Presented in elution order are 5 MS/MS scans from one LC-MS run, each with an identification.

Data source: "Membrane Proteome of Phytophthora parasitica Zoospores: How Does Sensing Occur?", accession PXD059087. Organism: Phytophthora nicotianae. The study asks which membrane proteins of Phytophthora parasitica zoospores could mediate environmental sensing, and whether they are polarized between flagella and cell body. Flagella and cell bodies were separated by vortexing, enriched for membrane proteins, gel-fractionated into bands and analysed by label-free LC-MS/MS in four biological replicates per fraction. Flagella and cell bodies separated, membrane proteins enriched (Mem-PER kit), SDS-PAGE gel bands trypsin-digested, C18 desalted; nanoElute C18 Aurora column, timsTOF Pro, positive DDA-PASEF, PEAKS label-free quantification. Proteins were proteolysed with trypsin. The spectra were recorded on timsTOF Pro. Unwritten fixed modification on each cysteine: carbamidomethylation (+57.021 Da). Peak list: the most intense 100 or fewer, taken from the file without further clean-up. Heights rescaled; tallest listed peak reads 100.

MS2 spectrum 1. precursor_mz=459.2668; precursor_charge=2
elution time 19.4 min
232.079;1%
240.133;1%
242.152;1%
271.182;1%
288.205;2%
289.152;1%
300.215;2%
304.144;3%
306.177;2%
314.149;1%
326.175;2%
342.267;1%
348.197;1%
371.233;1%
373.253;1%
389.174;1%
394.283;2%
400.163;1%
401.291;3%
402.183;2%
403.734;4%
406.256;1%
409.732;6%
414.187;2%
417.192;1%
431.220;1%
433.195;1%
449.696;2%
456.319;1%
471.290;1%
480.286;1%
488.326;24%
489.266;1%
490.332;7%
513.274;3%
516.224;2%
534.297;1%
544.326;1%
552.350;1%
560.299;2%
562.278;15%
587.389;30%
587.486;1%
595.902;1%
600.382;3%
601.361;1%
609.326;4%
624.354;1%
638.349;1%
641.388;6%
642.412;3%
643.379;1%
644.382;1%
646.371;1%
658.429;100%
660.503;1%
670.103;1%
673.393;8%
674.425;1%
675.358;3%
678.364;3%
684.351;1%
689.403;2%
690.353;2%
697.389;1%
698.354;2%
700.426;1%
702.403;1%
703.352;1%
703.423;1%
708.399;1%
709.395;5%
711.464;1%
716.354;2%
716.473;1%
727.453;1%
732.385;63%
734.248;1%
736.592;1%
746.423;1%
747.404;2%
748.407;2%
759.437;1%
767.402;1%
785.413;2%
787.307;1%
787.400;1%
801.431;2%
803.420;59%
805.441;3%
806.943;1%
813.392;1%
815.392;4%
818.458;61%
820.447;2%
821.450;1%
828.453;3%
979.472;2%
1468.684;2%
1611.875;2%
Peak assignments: 288.21 -> y2; 401.29 -> y3; 488.33 -> y4; 587.39 -> y5; 658.43 -> y6; 818.46 -> y7; 409.73 -> y7++; 271.18 -> y2-NH3; 471.29 -> y4-NH3; 801.43 -> y7-NH3; 371.23 -> AVSI internal
Peptide call: VCAVSIIR
Assignment confidence: confident, 99%
Bond coverage: 6 of 7
Measured neutral mass: 916.519 Da
Order taken from the database: I7-R8

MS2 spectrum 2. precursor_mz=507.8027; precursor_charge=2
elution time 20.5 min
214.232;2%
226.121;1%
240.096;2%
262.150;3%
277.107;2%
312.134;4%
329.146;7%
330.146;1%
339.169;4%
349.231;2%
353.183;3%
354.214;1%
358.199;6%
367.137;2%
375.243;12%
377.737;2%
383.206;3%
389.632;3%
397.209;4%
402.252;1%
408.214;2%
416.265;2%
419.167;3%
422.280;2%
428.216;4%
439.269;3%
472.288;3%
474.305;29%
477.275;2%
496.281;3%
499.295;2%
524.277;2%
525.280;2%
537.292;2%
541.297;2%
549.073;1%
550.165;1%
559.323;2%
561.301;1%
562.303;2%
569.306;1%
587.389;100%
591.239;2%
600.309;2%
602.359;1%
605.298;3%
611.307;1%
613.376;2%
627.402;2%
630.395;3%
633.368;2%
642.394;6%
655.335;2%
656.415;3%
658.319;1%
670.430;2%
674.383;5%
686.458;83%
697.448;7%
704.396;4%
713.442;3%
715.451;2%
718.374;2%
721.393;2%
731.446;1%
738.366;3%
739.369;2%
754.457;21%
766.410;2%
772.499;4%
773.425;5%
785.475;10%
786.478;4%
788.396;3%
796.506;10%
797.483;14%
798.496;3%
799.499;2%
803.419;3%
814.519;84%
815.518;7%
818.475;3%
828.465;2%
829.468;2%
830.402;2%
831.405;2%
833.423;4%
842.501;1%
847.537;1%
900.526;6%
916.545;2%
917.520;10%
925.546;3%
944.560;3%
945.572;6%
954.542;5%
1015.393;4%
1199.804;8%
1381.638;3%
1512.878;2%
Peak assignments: 262.15 -> y2; 474.31 -> y4; 587.39 -> y5; 686.46 -> y6; 814.52 -> y7; 472.29 -> y8++; 329.15 -> b3; 428.22 -> b4; 541.30 -> b5; 796.51 -> y7-H2O; 797.48 -> y7-NH3; 925.55 -> y8-H2O; 524.28 -> b5-NH3; 499.30 -> precursor-NH3++; 330.15 -> b3 isotope; 815.52 -> y7 isotope
Peptide call: AEQVLVLSR
Assignment confidence: confident, 99%
Bond coverage: 6 of 8
Measured neutral mass: 1013.591 Da
Order taken from the database: V6-L7, S8-R9

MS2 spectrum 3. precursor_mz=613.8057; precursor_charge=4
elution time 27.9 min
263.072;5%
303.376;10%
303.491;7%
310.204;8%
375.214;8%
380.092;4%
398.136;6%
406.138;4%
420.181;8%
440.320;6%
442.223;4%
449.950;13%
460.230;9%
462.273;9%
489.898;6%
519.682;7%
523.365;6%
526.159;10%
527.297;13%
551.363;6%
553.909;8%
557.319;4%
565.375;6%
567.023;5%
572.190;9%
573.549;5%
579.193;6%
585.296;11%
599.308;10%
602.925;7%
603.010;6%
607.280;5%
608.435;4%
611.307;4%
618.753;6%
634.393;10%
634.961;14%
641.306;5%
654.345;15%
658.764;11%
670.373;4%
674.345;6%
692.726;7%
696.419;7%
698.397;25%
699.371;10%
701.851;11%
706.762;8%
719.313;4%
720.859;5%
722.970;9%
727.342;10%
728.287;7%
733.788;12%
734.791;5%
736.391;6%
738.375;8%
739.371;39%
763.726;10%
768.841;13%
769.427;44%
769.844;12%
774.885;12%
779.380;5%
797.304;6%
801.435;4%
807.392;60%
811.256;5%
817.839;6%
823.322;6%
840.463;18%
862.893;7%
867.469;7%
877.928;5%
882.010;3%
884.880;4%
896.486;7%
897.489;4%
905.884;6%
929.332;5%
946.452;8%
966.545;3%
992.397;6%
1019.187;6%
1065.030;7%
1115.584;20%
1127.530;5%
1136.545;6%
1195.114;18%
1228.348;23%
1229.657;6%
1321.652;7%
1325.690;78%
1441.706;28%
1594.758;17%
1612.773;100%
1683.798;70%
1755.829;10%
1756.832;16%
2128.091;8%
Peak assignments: 527.30 -> y5; 739.37 -> y7; 867.47 -> y8; 966.55 -> y9; 1325.69 -> y12; 720.86 -> y13++; 1612.77 -> y15; 1683.80 -> y16; 877.93 -> y17++; 551.36 -> b5; 698.40 -> b6; 769.43 -> b7; 840.46 -> b8; 1127.53 -> b11; 654.35 -> y12-H2O++; 1594.76 -> y15-H2O; 634.39 -> b6-CH4SO; 523.37 -> a5
Peptide call: VPQLLM(ox)AAGDDPDFVKPDGSVHK
Assignment confidence: probable, 90%
Bond coverage: 10 of 22
Measured neutral mass: 2451.194 Da
Order taken from the database: V1-L5, G9-D10, P12-F14, P17-D18, G19-K23

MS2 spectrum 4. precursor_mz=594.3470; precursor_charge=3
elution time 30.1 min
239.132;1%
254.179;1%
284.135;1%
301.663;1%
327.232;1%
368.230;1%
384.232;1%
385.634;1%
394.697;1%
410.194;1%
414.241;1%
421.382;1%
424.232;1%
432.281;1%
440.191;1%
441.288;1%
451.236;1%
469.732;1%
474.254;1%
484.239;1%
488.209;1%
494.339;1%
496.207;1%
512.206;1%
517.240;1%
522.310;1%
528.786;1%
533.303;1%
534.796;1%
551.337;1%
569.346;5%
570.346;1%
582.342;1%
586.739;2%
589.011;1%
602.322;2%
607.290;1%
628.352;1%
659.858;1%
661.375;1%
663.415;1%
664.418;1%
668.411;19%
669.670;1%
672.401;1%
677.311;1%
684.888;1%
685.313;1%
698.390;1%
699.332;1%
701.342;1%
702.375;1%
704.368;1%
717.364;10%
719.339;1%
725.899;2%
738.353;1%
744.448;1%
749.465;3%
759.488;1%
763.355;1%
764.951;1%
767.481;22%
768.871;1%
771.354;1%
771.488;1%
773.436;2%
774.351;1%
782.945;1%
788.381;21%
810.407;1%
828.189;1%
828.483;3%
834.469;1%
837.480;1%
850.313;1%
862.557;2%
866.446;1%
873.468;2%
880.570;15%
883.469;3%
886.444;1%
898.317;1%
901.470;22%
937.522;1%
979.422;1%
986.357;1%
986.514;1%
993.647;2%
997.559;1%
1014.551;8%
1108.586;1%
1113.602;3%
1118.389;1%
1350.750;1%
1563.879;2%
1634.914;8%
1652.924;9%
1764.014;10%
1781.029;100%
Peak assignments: 432.28 -> y4; 569.35 -> y5; 668.41 -> y6; 767.48 -> y7; 880.57 -> y8; 993.65 -> y9; 698.39 -> y13++; 1652.92 -> y16; 602.32 -> b6; 301.66 -> b6++; 788.38 -> b8; 394.70 -> b8++; 901.47 -> b9; 451.24 -> b9++; 1014.55 -> b10; 725.90 -> b14++; 1563.88 -> b15; 1634.91 -> b16; 551.34 -> y5-H2O; 749.47 -> y7-H2O; 862.56 -> y8-H2O; 368.23 -> b4-H2O; 699.33 -> b7-H2O; 771.35 -> b8-NH3; 773.44 -> b15-H2O++; 873.47 -> a9; 1781.03 -> precursor; 570.35 -> y5 isotope
Peptide call: KGISTDDALLVVHTLAK
Assignment confidence: confident, 99%
Bond coverage: 12 of 16
Measured neutral mass: 1780.019 Da
Order taken from the database: G2-S4, T5-D6, D7-A8

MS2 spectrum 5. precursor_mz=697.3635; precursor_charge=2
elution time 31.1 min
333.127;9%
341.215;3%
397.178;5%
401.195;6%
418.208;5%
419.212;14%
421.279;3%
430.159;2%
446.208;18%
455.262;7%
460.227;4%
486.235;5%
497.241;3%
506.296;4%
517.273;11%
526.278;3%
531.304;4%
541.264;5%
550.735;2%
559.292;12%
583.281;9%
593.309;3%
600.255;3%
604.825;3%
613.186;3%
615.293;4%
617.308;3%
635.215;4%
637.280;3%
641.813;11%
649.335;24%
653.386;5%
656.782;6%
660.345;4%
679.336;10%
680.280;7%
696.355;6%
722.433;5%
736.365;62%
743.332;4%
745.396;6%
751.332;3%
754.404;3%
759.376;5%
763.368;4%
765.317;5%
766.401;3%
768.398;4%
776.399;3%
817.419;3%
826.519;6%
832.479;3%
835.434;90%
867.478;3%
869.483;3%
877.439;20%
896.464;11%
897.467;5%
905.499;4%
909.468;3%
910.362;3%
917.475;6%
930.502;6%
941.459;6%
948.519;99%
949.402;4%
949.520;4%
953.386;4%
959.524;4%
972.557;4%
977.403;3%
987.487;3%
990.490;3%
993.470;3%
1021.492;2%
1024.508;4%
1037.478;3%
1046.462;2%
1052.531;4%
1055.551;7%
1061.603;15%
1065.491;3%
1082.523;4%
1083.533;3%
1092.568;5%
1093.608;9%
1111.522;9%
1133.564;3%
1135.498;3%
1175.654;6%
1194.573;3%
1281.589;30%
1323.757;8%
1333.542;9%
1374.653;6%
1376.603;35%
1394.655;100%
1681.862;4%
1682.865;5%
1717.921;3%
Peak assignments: 649.34 -> y6; 736.37 -> y7; 835.43 -> y8; 948.52 -> y9; 1061.60 -> y10; 531.30 -> y10++; 1175.65 -> y11; 333.13 -> b3; 446.21 -> b4; 559.29 -> b5; 745.40 -> b7; 817.42 -> y8-H2O; 930.50 -> y9-H2O; 949.52 -> y9 isotope
Peptide call: SMNILVSSTWGAK
Assignment confidence: confident, 99%
Bond coverage: 6 of 12
Protein match: Serine/threonine-protein kinase drkB (AM587_10009047, W2H680)
Measured neutral mass: 1392.712 Da
Order taken from the database: S1-M2, S8-K13